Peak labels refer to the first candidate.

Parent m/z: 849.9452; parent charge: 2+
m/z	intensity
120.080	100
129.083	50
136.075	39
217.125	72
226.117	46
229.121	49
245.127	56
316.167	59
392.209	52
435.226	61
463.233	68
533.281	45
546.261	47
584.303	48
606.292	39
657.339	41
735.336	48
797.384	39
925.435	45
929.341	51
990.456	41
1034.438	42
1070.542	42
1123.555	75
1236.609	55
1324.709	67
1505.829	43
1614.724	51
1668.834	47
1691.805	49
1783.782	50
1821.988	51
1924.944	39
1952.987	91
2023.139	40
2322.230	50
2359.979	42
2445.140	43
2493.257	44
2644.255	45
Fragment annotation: 1123.56 y10+ | 1236.61 y11+ | 316.17 b3+ | 463.23 b4+ | 925.44 b8+ | 120.08 imm F
Candidate: APFFLSDFKDALSLQ [highly likely]
PTMs: none
Elemental formula: C81H119N17O23
Calculated mass: 1697.8665 Da
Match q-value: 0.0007
From protein: Sodium bicarbonate cotransporter 3 (SLC4A7, Q9Y6M7)
Location: 593-607
Species: Homo sapiens
Neutral mass: 1697.876 Da
Residues the ladder does not order: A1-F3, S6-F8, K9-Q15

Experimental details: Taxonomy: Homo sapiens. Sample conditions: run type: fraction series; strain: IHW09013; material: HLA-homozygous B lymphoblastoid cells; medium: RPMI with 15% fetal bovine serum and sodium pyruvate; extract: HLA-DQ-bound peptides (SPVL3 antibody affinity eluate); fraction: RP-HPLC fraction 27. No protease step here; the peptides were measured undigested. Tandem mass spectra were obtained on TripleTOF 5600.